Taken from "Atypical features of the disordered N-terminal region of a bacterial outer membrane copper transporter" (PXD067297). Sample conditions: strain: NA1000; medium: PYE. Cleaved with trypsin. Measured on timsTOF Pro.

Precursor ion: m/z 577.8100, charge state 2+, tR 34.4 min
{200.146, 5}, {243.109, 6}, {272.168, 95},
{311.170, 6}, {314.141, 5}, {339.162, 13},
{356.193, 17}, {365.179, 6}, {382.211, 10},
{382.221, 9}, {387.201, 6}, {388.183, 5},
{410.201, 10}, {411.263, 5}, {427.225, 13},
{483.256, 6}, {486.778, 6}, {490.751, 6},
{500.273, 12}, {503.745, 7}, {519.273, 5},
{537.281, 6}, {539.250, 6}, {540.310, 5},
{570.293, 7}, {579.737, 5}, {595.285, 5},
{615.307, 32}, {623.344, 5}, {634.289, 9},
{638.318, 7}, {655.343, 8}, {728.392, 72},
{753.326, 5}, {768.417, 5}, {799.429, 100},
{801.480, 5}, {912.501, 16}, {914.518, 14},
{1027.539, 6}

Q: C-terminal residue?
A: R, arginine.

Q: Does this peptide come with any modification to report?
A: No reportable modification.

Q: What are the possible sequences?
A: GANLALDIDPR
Confidence: confident, 99%

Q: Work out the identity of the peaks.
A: b3 243.109, y2 272.168, b4-NH3 339.162, b4 356.193, y3 387.201, b5-NH3 410.201, b5 427.225, y4-NH3 483.256, b6 540.310, y5 615.307, b7-NH3 638.318, b7 655.343, y6 728.392, b8 768.417, y7 799.429, y8 912.501

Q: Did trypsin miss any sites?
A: There are none.

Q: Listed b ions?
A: b3, b4, b5, b6, b7 and b8.

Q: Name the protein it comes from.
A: Large ribosomal subunit protein bL31 (rpmE, B8H4M5), residues 32 to 42.

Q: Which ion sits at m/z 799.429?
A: m/z 799.429 corresponds to y7, i.e. the last 7 residues (ALDIDPR), charge 1+.